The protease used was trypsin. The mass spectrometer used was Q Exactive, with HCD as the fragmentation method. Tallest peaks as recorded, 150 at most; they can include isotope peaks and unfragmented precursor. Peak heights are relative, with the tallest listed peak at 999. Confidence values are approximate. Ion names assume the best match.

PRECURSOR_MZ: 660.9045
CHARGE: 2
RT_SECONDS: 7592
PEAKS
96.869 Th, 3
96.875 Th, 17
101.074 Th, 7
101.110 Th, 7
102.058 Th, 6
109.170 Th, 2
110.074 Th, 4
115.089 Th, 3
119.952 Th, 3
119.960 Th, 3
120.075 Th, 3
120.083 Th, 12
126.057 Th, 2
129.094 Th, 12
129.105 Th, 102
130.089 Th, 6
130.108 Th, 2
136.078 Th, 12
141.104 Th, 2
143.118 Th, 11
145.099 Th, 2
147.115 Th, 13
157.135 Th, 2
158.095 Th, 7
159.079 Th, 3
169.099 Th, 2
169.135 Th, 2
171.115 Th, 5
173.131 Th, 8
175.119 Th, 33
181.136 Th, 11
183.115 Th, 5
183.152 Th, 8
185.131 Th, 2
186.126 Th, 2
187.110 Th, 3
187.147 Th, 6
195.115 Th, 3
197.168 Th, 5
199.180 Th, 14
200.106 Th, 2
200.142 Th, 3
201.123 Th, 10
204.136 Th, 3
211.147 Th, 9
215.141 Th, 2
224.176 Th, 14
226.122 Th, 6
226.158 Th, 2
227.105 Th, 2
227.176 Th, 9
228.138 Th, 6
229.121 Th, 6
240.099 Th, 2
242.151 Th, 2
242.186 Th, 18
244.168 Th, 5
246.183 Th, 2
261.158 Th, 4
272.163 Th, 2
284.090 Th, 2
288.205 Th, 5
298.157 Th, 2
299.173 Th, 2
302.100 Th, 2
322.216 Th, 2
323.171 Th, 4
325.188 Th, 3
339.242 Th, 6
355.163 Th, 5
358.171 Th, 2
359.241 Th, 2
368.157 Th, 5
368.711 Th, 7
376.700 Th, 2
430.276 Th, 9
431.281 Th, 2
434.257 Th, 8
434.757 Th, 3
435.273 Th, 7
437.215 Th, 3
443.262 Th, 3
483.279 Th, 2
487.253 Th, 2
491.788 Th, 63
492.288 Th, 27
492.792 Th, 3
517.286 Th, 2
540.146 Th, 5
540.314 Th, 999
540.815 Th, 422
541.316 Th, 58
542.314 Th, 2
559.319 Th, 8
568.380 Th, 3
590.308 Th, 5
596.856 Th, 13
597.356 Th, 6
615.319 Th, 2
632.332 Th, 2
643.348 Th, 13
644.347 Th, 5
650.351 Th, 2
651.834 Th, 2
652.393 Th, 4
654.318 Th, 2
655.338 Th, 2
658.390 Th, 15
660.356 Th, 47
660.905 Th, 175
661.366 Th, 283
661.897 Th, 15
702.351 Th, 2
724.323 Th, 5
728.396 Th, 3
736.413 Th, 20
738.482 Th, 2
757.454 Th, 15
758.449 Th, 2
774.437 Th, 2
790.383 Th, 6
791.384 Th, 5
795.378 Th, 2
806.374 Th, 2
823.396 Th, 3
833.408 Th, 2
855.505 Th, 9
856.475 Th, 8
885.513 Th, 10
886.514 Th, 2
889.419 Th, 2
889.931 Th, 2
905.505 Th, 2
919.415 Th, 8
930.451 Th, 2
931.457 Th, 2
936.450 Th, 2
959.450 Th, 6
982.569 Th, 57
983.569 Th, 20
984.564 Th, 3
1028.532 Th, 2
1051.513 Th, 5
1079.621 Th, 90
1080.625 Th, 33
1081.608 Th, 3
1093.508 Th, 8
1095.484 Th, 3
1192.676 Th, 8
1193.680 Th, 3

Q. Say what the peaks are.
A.
| m/z | ion |
|---|---|
| 158.095 | y1-NH3 |
| 175.119 | y1 |
| 195.115 | internal PP |
| 224.176 | b2-H2O |
| 242.186 | b2 |
| 288.205 | y2 |
| 322.216 | b3-NH3 |
| 323.171 | internal PPQ |
| 325.188 | internal PQV |
| 339.242 | b3 |
| 359.241 | y3 |
| 430.276 | y4 |
| 431.281 | y4 isotope |
| 434.257 | y8-H2O++ |
| 434.757 | y8-H2O++ isotope |
| 443.262 | y8++ |
| 483.279 | y9-NH3++ |
| 491.788 | y9++ |
| 492.288 | y9++ isotope |
| 492.792 | y9++ 2nd isotope |
| 540.314 | y10++ |
| 540.815 | y10++ isotope |
| 541.316 | y10++ 2nd isotope |
| 559.319 | y5 |
| 596.856 | y11++ |
| 597.356 | y11++ isotope |
| 650.351 | internal PPQVVE |
| 652.393 | p-NH3++ |
| 658.390 | y6 |
| 660.905 | p++ |
| 757.454 | y7 |
| 885.513 | y8 |
| 886.514 | y8 isotope |
| 982.569 | y9 |
| 983.569 | y9 isotope |
| 984.564 | y9 2nd isotope |
| 1079.621 | y10 |
| 1080.625 | y10 isotope |

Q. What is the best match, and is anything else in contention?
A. KLPPQVVEAALR
P(correct): 0.99
Competing matches: none

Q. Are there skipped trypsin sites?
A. 1 (after K1).

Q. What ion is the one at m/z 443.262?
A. The peak at m/z 443.262 belongs to y8++, i.e. the last 8 residues (QVVEAALR), charge 2+.

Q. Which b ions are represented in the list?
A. b2 and b3.